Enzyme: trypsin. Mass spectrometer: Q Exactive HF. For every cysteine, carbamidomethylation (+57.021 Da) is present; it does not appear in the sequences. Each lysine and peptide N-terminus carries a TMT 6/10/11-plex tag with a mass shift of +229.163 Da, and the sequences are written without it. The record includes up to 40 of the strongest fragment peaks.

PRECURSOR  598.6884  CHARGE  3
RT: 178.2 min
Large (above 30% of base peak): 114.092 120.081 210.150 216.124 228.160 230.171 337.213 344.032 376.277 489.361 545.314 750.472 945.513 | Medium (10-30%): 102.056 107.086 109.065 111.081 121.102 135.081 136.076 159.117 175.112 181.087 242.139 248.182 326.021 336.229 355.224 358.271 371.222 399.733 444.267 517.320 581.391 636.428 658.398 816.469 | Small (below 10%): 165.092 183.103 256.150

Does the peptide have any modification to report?
Nope.

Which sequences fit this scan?
1) VDTLTGEVNFLK (prob. 99%)

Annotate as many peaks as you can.
376.28 -> y1; 489.36 -> y2; 945.51 -> b7; 545.31 -> b3; 120.08 -> imm F; 230.17 -> cleaved tag; 750.47 -> y4; 658.40 -> b4; 102.06 -> imm E; 816.47 -> b6; 636.43 -> y3; 444.27 -> b2; 517.32 -> a3

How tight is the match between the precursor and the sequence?
From the calculated m/z, 598.6853, an error of +5.2 ppm follows.

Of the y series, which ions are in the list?
y1, y2, y3 and y4.